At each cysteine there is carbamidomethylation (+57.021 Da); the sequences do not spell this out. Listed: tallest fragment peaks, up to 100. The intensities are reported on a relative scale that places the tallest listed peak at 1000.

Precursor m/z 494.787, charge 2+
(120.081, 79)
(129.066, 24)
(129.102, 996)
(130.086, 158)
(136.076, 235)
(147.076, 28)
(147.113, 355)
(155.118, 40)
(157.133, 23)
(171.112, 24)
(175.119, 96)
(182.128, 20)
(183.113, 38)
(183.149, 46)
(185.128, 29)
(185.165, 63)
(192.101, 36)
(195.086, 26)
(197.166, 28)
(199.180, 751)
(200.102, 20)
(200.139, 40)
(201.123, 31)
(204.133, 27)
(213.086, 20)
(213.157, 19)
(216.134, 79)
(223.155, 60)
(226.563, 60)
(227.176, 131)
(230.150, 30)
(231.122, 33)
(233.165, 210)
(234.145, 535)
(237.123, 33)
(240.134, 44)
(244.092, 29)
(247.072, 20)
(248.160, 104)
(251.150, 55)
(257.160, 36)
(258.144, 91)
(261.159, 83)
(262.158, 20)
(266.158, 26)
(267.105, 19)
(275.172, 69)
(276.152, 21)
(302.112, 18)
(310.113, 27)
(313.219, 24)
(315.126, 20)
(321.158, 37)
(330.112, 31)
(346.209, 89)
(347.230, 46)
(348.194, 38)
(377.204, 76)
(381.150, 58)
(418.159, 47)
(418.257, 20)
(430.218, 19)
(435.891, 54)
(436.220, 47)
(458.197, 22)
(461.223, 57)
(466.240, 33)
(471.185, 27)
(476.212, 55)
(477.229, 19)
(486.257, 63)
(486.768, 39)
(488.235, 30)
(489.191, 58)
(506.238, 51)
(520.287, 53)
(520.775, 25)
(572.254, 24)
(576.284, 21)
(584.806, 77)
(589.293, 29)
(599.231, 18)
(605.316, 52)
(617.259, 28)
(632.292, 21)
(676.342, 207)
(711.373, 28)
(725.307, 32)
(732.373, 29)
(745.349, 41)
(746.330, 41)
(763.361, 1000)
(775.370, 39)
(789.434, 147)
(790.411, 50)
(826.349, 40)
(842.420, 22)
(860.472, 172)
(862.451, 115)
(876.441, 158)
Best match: KAIAVETEK
Reliability: confident
Calculated mass: 987.5601 Da; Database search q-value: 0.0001
Fragment annotation:
y1-H2O: 129.102
y1-NH3: 130.086
y1: 147.113
b2-H2O: 182.128
b2-NH3: 183.113
b2: 200.139
b5-H2O++: 233.165
y2-H2O: 258.144
y2: 276.152
b3: 313.219
y3: 377.204
y4-H2O: 488.235
y4: 506.238
y5: 605.316
y6: 676.342
y7: 789.434
y8: 860.472
Likely co-fragmented peptide: IISSQDAQK [z=2] - b2 227.176, y2 275.172, y3 346.209, y5 589.293, y7 763.361, y8 876.441

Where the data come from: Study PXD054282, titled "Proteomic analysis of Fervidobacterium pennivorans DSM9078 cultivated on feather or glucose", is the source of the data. The sample was sourced from Fervidobacterium pennivorans DSM 9078. Experimental condition: strain: DSM 9078; genome: CP003260. Proteins were subjected to digestion with trypsin. Source instrument: Orbitrap Exploris 480.